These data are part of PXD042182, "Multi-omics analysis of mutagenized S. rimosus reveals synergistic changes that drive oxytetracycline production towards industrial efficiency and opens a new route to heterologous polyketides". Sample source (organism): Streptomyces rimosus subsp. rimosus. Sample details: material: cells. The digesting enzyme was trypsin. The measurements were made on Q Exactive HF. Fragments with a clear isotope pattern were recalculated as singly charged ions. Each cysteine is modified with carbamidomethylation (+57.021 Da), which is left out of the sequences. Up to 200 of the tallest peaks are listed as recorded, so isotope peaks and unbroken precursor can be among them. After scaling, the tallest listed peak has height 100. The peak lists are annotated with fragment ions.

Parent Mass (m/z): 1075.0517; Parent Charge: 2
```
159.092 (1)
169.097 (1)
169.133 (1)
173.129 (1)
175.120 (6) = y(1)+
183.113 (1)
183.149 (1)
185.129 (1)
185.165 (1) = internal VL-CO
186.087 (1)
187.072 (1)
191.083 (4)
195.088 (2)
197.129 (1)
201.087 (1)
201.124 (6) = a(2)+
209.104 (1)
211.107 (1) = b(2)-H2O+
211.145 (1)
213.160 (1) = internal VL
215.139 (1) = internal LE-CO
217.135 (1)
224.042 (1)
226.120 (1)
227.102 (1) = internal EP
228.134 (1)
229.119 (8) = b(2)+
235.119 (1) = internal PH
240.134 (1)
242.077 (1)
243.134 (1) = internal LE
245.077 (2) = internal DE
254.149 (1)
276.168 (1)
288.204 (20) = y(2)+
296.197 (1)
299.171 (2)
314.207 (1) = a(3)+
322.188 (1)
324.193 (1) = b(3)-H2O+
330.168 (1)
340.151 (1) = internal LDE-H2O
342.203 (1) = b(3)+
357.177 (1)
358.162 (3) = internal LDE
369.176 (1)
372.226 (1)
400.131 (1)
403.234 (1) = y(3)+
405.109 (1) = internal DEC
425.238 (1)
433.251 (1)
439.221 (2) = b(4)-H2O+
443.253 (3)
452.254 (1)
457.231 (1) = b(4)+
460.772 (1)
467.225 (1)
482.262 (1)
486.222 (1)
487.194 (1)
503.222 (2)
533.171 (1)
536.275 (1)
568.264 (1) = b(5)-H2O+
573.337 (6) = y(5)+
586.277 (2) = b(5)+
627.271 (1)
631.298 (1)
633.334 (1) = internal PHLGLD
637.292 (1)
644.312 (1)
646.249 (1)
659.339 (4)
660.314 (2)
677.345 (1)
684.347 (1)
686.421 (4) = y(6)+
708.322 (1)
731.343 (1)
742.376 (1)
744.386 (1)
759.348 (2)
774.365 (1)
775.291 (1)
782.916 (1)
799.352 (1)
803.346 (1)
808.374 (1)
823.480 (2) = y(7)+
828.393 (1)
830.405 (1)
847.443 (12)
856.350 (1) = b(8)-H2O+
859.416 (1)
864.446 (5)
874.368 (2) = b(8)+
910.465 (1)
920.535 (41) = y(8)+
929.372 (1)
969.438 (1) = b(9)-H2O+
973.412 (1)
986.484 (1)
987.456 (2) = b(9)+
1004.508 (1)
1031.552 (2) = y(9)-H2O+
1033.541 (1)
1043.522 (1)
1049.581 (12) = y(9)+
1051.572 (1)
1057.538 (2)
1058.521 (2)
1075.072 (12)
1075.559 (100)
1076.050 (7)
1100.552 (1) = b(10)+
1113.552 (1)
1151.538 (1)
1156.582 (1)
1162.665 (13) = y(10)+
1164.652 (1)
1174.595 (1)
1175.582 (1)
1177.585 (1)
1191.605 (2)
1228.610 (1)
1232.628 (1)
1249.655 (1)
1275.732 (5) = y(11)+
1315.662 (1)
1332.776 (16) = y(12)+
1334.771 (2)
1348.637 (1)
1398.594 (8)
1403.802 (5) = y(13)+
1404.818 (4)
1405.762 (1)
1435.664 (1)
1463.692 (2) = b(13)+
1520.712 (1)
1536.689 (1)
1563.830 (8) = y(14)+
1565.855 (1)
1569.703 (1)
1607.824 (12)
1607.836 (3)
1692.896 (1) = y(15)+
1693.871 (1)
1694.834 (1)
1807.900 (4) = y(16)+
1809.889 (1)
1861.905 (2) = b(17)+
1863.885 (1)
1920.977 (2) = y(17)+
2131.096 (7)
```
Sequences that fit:
1. EVLDECAGLLEPHLGLDLR [0.99]
Modified residues: only the fixed ones; Elemental formula: C93H153N25O31S; Calculated mass: 2148.0885 Da; Mass error: +0.2 ppm; Bond coverage: 16 of 18; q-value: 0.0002; From protein: Phthiocerol/phenolphthiocerol synthesis polyketide synthase type I PpsE (ppsE3, A0ABY3ZBR3); Residues: 585-603; Taxon: Streptomyces rimosus; Measured neutral mass: 2148.089 Da; Residues whose order the peaks leave open: E1-V2, G15-L16